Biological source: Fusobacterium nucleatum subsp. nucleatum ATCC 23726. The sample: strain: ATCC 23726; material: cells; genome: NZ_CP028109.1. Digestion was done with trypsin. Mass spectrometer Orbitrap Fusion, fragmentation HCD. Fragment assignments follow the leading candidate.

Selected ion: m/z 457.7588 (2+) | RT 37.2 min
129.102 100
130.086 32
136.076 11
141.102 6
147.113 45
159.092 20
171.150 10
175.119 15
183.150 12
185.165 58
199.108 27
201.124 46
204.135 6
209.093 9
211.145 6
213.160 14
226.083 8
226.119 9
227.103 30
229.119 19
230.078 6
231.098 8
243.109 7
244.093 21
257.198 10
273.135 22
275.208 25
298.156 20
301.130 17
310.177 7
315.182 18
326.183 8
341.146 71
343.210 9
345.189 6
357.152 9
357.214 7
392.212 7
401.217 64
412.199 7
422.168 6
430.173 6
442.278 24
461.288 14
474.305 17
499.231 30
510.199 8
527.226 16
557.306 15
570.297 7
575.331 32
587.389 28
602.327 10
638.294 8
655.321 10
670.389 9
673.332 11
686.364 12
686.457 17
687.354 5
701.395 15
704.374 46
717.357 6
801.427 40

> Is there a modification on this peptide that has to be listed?
No reportable modification.

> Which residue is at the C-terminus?
Residue: lysine (K).

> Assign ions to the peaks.
147.113 y1; 275.208 y2; 461.288 y3; 575.331 y4; 704.374 y5; 801.427 y6; 401.217 y6^2+; 211.145 b2; 129.102 y1-H2O; 130.086 y1-NH3; 257.198 y2-H2O; 686.364 y5-H2O; 687.354 y5-NH3; 392.212 y6-H2O^2+; 183.150 a2; 341.146 internal PEN; 430.173 internal ENW; 527.226 internal PENW; 655.321 internal PENWK; 159.092 immonium W

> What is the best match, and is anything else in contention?
LPENWKK
Confidence: high, 99%
Competing matches: none in contention

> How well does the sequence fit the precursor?
The calculated m/z is 457.7584, so the error is +1.0 ppm.

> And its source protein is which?
Formate acetyltransferase (pflB, D5RDZ7), residues 367 to 373.

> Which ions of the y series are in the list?
y1, y2, y3, y4, y5 and y6.